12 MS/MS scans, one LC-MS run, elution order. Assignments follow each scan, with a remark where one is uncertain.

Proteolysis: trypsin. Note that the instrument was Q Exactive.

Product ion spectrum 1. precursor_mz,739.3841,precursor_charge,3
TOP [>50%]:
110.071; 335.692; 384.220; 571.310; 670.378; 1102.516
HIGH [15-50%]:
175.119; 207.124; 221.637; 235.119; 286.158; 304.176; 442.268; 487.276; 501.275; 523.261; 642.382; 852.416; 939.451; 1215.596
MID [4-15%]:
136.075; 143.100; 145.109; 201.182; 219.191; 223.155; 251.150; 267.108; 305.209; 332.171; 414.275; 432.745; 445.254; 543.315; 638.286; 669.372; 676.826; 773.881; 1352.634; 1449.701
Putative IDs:
* (+304.21)-HEVPPHVYAVTEGAYRS: high
Assignments:
110.071 imm. H
136.075 imm. Y
207.124 int PH-CO
221.637 b1^2+
235.119 int PH
286.158 b2^2+
305.209 intact tag
332.171 int PPH
335.692 b3^2+
384.220 b4^2+
414.275 a1
432.745 b5^2+
442.268 b1
501.275 b6^2+
543.315 a2
571.310 b2
642.382 a3
670.378 b3
676.826 y12^2+
773.881 y14^2+
1215.596 y11
1449.701 y13

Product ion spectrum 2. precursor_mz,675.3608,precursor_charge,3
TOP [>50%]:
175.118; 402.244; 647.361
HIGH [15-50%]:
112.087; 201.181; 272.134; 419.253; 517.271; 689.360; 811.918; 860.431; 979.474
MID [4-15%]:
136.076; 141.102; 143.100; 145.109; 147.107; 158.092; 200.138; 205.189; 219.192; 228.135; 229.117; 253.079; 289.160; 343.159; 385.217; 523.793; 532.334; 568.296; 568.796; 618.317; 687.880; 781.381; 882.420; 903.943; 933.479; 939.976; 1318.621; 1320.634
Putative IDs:
* (+304.21)-NLDIERPTYTN(+0.98)LNR: very high
Assignments:
112.087 imm. R-NH3
136.076 imm. Y
158.092 y1-NH3
175.118 y1
200.138 int LN-CO
228.135 int LN
229.117 int LD
272.134 y2-NH3
289.160 y2
343.159 int N(+0.98)LN
385.217 y3-NH3
402.244 y3
419.253 b1
517.271 y4
532.334 b2
568.296 y9^2+
568.796 y9^2+ iso1
618.317 y5
647.361 b3
689.360 y11^2+
781.381 y6
811.918 b11^2+
882.420 y7
979.474 y8

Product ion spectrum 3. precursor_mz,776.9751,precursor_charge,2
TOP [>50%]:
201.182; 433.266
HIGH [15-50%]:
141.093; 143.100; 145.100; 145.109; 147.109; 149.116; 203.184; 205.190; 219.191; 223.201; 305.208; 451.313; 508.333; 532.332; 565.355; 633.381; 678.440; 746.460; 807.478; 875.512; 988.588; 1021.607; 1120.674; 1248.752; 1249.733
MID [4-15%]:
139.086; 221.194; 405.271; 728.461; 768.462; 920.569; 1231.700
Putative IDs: no peptide assigned

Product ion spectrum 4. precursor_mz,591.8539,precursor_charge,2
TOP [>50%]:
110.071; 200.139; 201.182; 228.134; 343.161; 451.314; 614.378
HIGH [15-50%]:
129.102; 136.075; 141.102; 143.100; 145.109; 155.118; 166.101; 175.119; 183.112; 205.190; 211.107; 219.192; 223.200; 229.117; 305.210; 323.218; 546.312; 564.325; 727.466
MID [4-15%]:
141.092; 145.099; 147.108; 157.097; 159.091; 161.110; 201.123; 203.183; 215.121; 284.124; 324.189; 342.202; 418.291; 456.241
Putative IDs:
* NLDLLYK(+304.21): high
Assignments:
136.075 imm. Y
200.139 a2
201.123 int LD-CO
211.107 b2-NH3
228.134 b2
229.117 int LD
305.210 intact tag
342.202 int LDL
343.161 b3
451.314 y1
456.241 b4
614.378 y2
727.466 y3

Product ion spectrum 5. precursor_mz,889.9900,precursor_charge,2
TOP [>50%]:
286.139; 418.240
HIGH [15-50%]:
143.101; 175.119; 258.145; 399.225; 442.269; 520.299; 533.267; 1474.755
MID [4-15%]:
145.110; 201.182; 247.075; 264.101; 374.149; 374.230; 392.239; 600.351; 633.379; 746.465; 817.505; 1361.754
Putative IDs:
* (+304.21)-SGALLAC(+57.02)GIVN(+0.98)SGVR: high
Assignments:
175.119 y1
392.239 b1
418.240 y4
520.299 b3
533.267 y5
633.379 b4
746.465 b5
817.505 b6
1361.754 b11

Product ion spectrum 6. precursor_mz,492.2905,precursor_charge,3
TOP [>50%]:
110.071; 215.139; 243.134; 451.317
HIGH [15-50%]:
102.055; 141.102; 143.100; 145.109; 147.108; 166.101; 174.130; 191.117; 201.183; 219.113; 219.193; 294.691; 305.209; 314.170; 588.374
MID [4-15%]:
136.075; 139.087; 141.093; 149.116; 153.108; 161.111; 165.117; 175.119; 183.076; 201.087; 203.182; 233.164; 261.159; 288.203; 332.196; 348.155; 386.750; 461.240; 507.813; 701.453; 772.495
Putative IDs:
* (+304.21)-EHEALHK(+304.21) via the M+3 peak: high
Assignments:
102.055 imm. E
110.071 imm. H
294.691 y2^2+
305.209 intact tag
314.170 int EAL
386.750 y4^2+
451.317 y1
588.374 y2
701.453 y3
772.495 y4

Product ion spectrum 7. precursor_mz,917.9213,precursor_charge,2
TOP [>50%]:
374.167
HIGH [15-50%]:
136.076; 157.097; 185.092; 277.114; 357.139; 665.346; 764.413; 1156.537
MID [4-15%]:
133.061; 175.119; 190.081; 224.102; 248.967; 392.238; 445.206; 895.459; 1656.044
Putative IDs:
* (+304.21)-SSWVMTC(+57.02)AYAPSGN: very high
Assignments:
133.061 y1
136.076 imm. Y
157.097 int PS-CO
185.092 int PS
190.081 y2
277.114 y3
357.139 y4-NH3
374.167 y4
392.238 b1
445.206 y5
665.346 b3
764.413 b4
895.459 b5
1156.537 b7

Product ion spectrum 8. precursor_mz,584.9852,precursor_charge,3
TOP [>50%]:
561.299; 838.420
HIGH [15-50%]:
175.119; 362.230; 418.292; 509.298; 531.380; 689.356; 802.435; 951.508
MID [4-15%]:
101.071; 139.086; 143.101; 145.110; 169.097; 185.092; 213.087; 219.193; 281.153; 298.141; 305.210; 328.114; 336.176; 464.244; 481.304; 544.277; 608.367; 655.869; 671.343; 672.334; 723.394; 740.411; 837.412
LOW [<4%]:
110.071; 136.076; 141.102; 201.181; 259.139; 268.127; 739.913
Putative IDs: no reliable match

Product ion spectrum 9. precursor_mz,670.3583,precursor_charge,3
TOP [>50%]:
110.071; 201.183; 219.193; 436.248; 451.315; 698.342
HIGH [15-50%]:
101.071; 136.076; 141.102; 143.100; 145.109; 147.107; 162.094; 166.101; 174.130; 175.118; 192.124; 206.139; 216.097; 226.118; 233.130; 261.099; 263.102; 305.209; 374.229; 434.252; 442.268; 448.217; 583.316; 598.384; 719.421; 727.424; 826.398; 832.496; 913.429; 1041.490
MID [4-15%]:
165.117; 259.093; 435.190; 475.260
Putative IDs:
* (+304.21)-MFDQSQIQEFK(+304.21): very high
Assignments:
101.071 imm. Q
305.209 intact tag
436.248 b1
451.315 y1
583.316 b2
598.384 y2
698.342 b3
727.424 y3
826.398 b4
913.429 b5
1041.490 b6

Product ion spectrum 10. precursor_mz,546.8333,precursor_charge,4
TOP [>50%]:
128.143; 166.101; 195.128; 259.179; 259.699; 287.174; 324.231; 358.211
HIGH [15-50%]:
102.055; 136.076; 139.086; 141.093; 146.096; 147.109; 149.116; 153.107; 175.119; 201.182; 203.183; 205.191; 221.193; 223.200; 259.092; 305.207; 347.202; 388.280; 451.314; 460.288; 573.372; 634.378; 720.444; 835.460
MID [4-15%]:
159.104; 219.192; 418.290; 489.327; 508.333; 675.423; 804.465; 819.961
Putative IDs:
* K(+304.21)IEEIK(+304.21)DFLLTAR: high
* (+304.21)-KIEEIK(+304.21)DFLLTAR: very low
Too few site-determining ions to place the modification firmly.
Assignments, taking the likeliest candidate:
102.055 imm. E
175.119 y1
347.202 y3
460.288 y4
573.372 y5
634.378 y8^2+
675.423 b3
720.444 y6
804.465 b4
819.961 y11^2+
835.460 y7

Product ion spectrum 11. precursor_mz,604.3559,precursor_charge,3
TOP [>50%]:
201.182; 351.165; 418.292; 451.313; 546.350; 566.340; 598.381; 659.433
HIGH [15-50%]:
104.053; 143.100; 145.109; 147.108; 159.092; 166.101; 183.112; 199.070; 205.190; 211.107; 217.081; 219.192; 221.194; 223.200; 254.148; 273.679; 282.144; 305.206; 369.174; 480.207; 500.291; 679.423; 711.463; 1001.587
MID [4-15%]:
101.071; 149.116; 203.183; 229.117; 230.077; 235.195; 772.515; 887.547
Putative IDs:
* (+304.21)-IQLIN(+0.98)NMLDK(+304.21): high
* (+304.21)-IQLINN(+0.98)MLDK(+304.21): very low
Too few site-determining ions to place the modification firmly.
Assignments, taking the likeliest candidate:
101.071 imm. Q
104.053 imm. M
418.292 b1
451.313 y1
546.350 b2
566.340 y2
659.433 b3
679.423 y3
772.515 b4
887.547 b5
1001.587 b6

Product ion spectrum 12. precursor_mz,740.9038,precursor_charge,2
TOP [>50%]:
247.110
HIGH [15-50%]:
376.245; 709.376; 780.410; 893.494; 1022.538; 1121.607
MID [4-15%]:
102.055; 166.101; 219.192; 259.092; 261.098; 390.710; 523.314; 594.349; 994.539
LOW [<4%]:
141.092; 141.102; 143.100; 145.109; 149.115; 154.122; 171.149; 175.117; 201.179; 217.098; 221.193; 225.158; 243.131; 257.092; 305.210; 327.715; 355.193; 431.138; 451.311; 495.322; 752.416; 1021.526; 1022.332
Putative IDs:
* (+304.21)-AFADALEVIPM: very high
Assignments:
102.055 imm. E
243.131 int LE
247.110 y2
305.210 intact tag
376.245 b1
495.322 a2
523.314 b2
594.349 b3
709.376 b4
752.416 a5
780.410 b5
893.494 b6
994.539 a7
1022.538 b7
1121.607 b8